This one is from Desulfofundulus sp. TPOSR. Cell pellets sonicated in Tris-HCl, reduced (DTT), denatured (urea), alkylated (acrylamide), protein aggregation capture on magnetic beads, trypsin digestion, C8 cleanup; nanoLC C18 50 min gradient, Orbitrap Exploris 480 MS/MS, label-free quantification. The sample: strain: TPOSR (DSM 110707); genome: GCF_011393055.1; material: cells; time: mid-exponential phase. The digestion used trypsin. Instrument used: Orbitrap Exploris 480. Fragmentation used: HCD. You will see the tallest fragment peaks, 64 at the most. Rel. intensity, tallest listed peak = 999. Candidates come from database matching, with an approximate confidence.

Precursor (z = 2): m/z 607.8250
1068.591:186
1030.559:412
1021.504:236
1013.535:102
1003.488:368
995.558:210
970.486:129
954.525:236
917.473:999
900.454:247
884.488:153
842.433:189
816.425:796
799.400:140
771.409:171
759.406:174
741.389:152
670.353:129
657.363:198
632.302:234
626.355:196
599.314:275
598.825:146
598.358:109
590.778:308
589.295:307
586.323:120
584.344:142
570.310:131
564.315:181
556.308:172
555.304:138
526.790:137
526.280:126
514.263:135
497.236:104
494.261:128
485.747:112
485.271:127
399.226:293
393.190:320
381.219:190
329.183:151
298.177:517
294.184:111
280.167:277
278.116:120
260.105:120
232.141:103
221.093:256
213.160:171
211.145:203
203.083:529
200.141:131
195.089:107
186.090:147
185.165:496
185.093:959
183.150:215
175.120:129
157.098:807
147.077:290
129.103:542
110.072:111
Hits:
* SPLTGGIKEANAG, 0.99
Modified residues: none
Monoisotopic mass: 1213.6303 Da
Precursor error: +4.3 ppm
Backbone bonds with an ion: 9 of 12
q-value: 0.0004
Stretches of unproven order: G6-I7, K8-A10
Assignments: 147.08: y2; 589.30: y6; 759.41: y8; 816.43: y9; 917.47: y10; 1030.56: y11; 564.32: y12²⁺; 185.09: b2; 298.18: b3; 399.23: b4; 626.36: b7; 954.53: b10; 570.31: b12²⁺; 741.39: y8-H2O; 799.40: y9-NH3; 900.45: y10-NH3; 1013.54: y11-NH3; 555.30: y12-H2O²⁺; 280.17: b3-H2O; 381.22: b4-H2O; 526.28: b11-NH3²⁺; 157.10: a2; 598.36: a7; 598.83: precursor-H2O²⁺; 599.31: precursor-NH3²⁺; 183.15: internal-PL-CO; 186.09: internal-AN; 211.15: internal-PL; 329.18: internal-KEA